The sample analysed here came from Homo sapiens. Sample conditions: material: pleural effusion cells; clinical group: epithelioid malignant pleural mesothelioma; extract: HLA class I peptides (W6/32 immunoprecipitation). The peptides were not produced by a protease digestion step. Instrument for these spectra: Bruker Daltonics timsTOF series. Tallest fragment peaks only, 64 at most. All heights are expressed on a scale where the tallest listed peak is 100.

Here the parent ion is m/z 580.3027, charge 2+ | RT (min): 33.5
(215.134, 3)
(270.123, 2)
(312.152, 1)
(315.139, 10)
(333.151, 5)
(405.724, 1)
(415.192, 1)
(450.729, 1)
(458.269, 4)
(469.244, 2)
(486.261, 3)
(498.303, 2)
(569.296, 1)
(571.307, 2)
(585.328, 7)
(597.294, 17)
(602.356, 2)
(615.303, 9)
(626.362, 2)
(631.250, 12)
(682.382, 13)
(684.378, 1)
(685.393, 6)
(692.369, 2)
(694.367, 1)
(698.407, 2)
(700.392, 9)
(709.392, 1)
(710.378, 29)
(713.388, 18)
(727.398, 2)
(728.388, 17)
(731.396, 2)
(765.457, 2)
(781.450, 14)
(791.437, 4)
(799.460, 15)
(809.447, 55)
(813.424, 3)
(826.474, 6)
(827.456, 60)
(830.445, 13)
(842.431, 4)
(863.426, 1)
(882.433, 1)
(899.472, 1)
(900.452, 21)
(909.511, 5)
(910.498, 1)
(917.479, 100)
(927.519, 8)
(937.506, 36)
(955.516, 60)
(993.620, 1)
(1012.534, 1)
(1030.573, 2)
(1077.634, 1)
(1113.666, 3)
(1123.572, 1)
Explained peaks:
| m/z | ion |
|---|---|
| 917.479 | y_7 |
| 827.456 | b_7 |
| 955.516 | b_8 |
| 809.447 | b_7-H2O |
| 937.506 | b_8-H2O |
| 710.378 | b_6-H2O |
| 900.452 | y_7-NH3 |
| 728.388 | b_6 |
| 597.294 | b_5-H2O |
| 799.460 | a_7 |
| 830.445 | y_6 |
| 315.139 | y_2-H2O |
| 615.303 | b_5 |
| 700.392 | a_6 |
| 927.519 | a_8 |
| 333.151 | y_2 |
| 813.424 | y_6-NH3 |
| 215.134 | a_2 |
| 486.261 | internal-ISER |
| 1030.573 | y_8 |
| 571.307 | p-H2O++ |
| 498.303 | internal-ERIV |
| 312.152 | b_3-H2O |
| 415.192 | y_3-NH3 |
| 899.472 | y_7-H2O |
| 684.378 | y_5-NH3 |
| 1012.534 | y_8-H2O |
| 405.724 | b_7-NH3++ |
| 450.729 | y_7-NH3++ |
Peptide candidates:
1) EISERIVQW: very high
Calculated monoisotopic mass: 1158.6033 Da
Precursor error: -10.7 ppm
Matched intensity: 80%
Species: Homo sapiens
Precursor neutral mass: 1158.591 Da
Residues whose order the peaks leave open: E4-R5